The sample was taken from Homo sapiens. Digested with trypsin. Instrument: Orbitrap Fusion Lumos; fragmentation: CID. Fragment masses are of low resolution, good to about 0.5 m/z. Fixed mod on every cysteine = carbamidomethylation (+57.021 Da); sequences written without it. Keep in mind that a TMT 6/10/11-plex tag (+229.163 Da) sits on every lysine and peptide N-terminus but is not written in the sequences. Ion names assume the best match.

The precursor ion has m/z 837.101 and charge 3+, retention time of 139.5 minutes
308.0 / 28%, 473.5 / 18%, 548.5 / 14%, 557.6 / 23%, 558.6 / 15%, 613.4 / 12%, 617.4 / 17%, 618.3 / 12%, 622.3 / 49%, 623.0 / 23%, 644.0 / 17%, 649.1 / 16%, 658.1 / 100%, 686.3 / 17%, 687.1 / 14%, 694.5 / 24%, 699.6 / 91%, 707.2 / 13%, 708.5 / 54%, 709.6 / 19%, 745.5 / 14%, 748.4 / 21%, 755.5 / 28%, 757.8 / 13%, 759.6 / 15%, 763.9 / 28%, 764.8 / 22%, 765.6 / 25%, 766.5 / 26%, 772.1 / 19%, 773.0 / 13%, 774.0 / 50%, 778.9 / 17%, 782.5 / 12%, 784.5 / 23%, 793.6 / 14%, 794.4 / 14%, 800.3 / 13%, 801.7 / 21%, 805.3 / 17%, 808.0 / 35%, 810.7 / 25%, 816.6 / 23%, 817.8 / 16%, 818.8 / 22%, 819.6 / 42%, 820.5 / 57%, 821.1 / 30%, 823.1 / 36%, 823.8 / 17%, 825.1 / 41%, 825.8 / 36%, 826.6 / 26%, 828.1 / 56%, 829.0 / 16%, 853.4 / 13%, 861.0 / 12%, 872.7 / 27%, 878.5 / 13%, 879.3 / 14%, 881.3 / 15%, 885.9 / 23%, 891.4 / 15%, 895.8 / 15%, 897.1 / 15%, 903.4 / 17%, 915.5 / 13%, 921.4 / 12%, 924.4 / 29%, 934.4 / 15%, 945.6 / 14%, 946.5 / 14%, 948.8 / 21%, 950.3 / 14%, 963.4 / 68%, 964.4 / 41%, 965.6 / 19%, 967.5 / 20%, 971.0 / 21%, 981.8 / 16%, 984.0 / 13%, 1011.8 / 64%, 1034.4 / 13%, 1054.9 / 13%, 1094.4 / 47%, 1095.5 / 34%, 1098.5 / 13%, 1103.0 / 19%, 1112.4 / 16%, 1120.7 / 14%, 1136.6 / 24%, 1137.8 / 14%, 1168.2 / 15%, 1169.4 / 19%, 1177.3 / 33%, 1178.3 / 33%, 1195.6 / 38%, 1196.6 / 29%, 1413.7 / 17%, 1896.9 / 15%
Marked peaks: 617.4 [y5]; 748.4 [y6 +M]; 963.4 [y8 +QS]; 1094.4 [y9 +M]; 1195.6 [y10 +T]; 755.5 [y13 2+ +NEA]; 948.8 [y17 2+]; 308.0 [b3 2+ +LRD]; 622.3 [b9 2+]; 658.1 [b10 2+ +A]; 708.5 [b11 2+ +T]; 774.0 [b12 2+ +M]; 881.3 [b14 2+ +QS]; 1011.8 [b16 2+ +ME]; 1054.9 [b17 2+ +S]; 1168.2 [b19 2+ +LL]; 964.4 [y8 13C]; 1095.5 [y9 13C]; 1196.6 [y10 13C]
Putative IDs:
1. LRDVLSSNEATMQSMESLLR, probability 99%
Molecular formula: C101[13C]4H182N29[15N]O36S2; Theoretical neutral mass: 2508.2879 Da; Backbone bonds with an ion: 11 of 19; Neutral mass: 2508.281 Da; Order taken from the database: L1-D3, V4-S7, N8-E9, Q13-S14